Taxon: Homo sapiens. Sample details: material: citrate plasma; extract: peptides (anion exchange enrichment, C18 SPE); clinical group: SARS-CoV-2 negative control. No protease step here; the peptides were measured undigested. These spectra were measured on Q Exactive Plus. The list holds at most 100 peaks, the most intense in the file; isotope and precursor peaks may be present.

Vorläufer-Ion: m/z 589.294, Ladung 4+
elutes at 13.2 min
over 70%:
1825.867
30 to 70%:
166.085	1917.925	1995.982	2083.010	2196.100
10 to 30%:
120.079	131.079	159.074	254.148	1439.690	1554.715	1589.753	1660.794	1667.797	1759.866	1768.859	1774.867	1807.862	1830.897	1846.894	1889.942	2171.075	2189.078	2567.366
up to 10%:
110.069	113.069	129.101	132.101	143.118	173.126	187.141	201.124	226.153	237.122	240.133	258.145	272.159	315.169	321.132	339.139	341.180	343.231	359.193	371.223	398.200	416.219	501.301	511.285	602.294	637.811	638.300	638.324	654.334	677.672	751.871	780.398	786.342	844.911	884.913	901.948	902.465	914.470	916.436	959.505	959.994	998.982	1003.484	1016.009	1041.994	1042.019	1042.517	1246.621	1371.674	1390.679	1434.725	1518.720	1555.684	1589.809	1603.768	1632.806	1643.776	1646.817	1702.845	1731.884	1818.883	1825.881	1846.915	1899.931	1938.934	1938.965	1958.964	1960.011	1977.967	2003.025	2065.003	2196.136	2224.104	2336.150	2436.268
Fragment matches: 110.069 (imm. H); 120.079 (imm. F); 131.079 (a_2); 159.074 (b_2); 166.085 (y_1); 201.124 (int. LS); 237.122 (y_2); 240.133 (int. LSG-H2O); 254.148 (b_3-H2O); 258.145 (int. LSG); 272.159 (b_3); 315.169 (int. SGIG); 341.180 (b_4-H2O); 359.193 (b_4); 398.200 (b_5-H2O); 416.219 (b_5); 511.285 (b_6-H2O); 786.342 (y_7); 884.913 (y_15++); 959.505 (b_18++); 1042.019 (y_19++); 1042.517 (y_19++ 13C); 1439.690 (y_12); 1554.715 (y_13); 1667.797 (y_14); 1768.859 (y_15); 1807.862 (y_16-H2O); 1825.867 (y_16); 1899.931 (b_18-H2O); 1938.965 (y_17); 1977.967 (y_18-H2O); 1995.982 (y_18); 2065.003 (y_19-H2O); 2083.010 (y_19); 2171.075 (b_21-H2O); 2189.078 (b_21); 2196.100 (y_20)
Sequence: GTLSGIGTLDGFRHRHPDEAAF - high, 99%
Molecular formula: C103H156N32O32; Backbone bonds with an ion: 13 of 21; Organism: Homo sapiens